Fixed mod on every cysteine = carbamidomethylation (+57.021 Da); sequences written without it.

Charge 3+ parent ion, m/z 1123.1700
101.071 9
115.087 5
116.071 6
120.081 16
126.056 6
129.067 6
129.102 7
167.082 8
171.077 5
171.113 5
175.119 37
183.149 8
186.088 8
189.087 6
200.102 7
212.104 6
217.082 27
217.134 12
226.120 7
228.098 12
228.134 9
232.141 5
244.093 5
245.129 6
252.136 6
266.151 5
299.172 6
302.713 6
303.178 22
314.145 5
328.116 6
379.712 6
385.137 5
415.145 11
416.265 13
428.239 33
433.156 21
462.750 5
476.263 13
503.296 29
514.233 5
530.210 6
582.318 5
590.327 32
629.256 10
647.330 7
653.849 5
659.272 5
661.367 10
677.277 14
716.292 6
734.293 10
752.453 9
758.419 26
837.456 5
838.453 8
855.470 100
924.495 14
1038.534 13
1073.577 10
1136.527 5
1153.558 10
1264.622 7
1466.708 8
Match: TDTDPFGPDDSLTGSAILGGAQDNS(+79.97)PPASSLQR, probability 99%
Mods: phosphorylation on S25
Formula: C137H216N39O58P
Error: -0.2 ppm
Share of listed intensity explained: 81%
Backbone bonds with an ion: 14 of 32
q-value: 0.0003
From protein: GYF domain-containing protein (NCU09657, Q7S266)
Measured neutral mass: 3366.488 Da
Order not fixed by the main ion series: T1-D2, T3-D4, P8-D23, N24-S25
Matched peaks: y1 = 175.119, y2 = 303.178, y3 = 416.265, y4 = 503.296, y5 = 590.327, y6 = 661.367, y7 = 758.419, y7++ = 379.712, y8 = 855.470, y8++ = 428.239, y10 = 1136.527, b2 = 217.082, b4 = 433.156, b5 = 530.210, b6 = 677.277, b7 = 734.293, y8-H2O = 837.456, y8-NH3 = 838.453, y9-H3PO4 = 924.495, y9-H3PO4++ = 462.750, y10-H3PO4 = 1038.534, y11-H3PO4 = 1153.558, y15-H3PO4 = 1466.708, b4-H2O = 415.145, b6-H2O = 659.272, b7-H2O = 716.292, a2 = 189.087, internal GA = 129.067, internal LG = 171.113, internal GGA = 186.088, internal AQ = 200.102, internal PF-CO = 217.134, internal LGG = 228.134, internal QD = 244.093, internal PF = 245.129, internal PPA = 266.151, internal LGGA = 299.172, internal GGAQ = 314.145, internal PDD = 328.116, internal GPDD = 385.137, internal PFGPD = 514.233, internal PFGPDD = 629.256, imm(Q) = 101.071, imm(F) = 120.081

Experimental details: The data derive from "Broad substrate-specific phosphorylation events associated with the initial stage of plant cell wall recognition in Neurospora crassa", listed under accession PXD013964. Origin (species): Neurospora crassa. Conditions of this sample: strain: FGSC 2489; genotype: wild type; medium: Vogel's salts, pre-grown on 2% sucrose; treatment: D-glucose; dose: 2 mM; time: 2 minute; extract: IMAC phosphopeptide enrichment. Enzyme used for proteolysis: trypsin. Source instrument: Q Exactive.